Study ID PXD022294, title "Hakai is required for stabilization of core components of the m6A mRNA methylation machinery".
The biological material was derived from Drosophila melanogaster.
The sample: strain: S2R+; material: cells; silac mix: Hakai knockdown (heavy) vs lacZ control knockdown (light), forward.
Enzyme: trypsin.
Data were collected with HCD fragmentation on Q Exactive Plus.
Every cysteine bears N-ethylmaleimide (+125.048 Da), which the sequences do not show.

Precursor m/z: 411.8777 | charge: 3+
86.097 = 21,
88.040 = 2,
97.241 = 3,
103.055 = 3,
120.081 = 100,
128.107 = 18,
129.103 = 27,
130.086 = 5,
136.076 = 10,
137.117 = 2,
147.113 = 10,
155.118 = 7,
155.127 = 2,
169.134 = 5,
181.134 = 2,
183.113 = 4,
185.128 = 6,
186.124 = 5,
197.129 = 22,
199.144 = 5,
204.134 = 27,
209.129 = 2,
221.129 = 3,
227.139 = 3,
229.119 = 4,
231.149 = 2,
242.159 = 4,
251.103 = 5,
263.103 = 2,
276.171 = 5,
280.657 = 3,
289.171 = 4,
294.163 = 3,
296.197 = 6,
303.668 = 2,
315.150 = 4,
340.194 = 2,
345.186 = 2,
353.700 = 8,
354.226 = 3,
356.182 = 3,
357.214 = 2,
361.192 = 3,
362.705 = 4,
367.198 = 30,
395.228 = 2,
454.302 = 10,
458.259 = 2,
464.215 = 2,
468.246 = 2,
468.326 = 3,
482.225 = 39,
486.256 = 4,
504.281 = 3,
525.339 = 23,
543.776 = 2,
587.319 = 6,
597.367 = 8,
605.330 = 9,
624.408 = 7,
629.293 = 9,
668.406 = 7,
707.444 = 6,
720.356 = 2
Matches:
  FKLDTFDYGK [99%]
Formula: C59H84N12O17
Calculated mass: 1232.6077 Da
Matched intensity: 61%
Backbone bonds with an ion: 8 of 9
Protein: ATPase family AAA domain-containing protein 3A homolog (bor, Q9VEX6)
Taxon: Drosophila melanogaster
Stretches of unproven order: L3-D4
Fragment annotation:
ion	m/z
Imm-L/I	86.10
Imm-D	88.04
Imm-F	120.08
y1-H2O+	129.10
y1-NH3+	130.09
Imm-Y	136.08
y1+	147.11
b3-H2O++	186.12
y2+	204.13
int(LD)	229.12
int(FD)	263.10
b2+	276.17
b5-H2O++	294.16
y5++	315.15
int(KLD)	357.21
y3+	367.20
int(KLDT)	458.26
y4-H2O+	464.22
y4+	482.23
b4+	504.28
y9++	543.78
b5-H2O+	587.32
b5+	605.33
y5+	629.29